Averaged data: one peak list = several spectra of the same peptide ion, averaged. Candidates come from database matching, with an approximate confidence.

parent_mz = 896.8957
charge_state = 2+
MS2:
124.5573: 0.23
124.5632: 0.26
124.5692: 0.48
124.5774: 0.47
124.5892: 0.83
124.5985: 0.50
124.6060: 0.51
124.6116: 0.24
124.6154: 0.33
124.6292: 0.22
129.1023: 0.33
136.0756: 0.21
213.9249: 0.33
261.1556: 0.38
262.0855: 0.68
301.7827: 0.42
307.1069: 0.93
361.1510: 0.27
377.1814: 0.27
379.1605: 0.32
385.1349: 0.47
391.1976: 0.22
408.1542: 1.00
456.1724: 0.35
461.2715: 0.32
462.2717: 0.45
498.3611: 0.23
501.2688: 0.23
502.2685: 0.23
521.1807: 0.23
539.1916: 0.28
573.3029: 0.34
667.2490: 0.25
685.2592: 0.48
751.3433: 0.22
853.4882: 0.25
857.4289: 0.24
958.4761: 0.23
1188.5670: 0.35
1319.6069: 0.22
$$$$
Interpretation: ETDGAMTETHMQSLNK
Assignment confidence: probable
Modified residues: none
Matched intensity: 19%
Backbone bonds with an ion: 6 of 15
Protein's organism: Escherichia coli
Order taken from the database: E1-A5, T7-E8, H10-Q12, S13-L14, N15-K16
Peaks accounted for: 261.1556 is y2, 461.2715 is y4, 857.4289 is y7, 958.4761 is y8, 1188.5670 is y10, 1319.6069 is y11, 129.1023 is y1-H2O, 385.1349 is b4-H2O, 456.1724 is b5-H2O

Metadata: The sample was obtained from Escherichia coli. Dissociation method: HCD.